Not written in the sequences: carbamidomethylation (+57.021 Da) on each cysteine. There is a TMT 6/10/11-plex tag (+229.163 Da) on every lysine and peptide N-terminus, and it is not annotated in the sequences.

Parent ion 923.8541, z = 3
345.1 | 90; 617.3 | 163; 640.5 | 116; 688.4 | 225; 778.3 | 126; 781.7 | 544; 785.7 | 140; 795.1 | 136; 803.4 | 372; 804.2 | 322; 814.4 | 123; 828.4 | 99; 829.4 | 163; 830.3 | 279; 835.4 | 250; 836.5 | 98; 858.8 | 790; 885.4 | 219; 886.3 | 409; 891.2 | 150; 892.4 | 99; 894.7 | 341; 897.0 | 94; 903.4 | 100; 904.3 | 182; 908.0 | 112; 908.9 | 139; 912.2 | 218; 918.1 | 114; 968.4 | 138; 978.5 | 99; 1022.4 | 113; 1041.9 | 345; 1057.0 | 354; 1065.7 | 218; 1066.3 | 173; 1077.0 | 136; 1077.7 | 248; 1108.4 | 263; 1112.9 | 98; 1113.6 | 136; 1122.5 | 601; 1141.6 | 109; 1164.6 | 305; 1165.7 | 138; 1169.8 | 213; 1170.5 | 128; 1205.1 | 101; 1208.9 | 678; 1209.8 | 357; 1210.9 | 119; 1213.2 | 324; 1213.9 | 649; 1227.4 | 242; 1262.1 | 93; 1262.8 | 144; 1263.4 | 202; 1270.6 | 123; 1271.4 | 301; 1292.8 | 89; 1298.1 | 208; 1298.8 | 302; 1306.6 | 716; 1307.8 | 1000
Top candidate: DSGQAFSLEQLRPLLASSLPLAAR 0.99
Chemical formula: C120[13C]4H206N33[15N]O37 | Monoisotopic mass: 2768.5388 Da | Precursor error: +0.6 ppm | Intensity explained: 47% | Backbone bonds with an ion: 19 of 23 | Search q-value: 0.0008 | Protein match: E3 ubiquitin-protein ligase RNF31 (RNF31, Q96EP0) | Protein positions: 24-47 | Organism: Homo sapiens | Observed mass: 2768.540 Da | Residues the ladder does not order: S7-E9, L11-R12, P20-L21
Peak annotations:
640.5: y6+
814.4: y8+
885.4: y9+
1208.9: y12+
803.4: y15++
968.4: y18++
1041.9: y19++
1077.0: y20++
1141.6: y21++
1169.8: y22++
1213.2: y23++
617.3: b4+
688.4: b5+
835.4: b6+
1164.6: b9+
1292.8: b10+
781.7: b12++
830.3: b13++
886.3: b14++
978.5: b16++
1022.4: b17++
1065.7: b18++
1122.5: b19++
1227.4: b21++
1262.8: b22++
1298.1: b23++
918.1: prec-H2O+++
836.5: b6+ 13C
1165.7: b9+ 13C
1209.8: y12+ 13C

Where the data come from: The sample material stems from Homo sapiens. Lysates reduced (TCEP), alkylated (iodoacetamide), SP3 on-bead Lys-C/trypsin digestion, TMT labelling, pooling, high-pH reversed-phase fractionation into 24 fractions; LC-MS/MS with FAIMS on Orbitrap Fusion. Conditions of this sample: material: cell line lysate. The peptides come from proteins digested with trypsin. Instrument = Orbitrap Fusion; fragmentation = CID. Fragment tolerance: 0.5 m/z.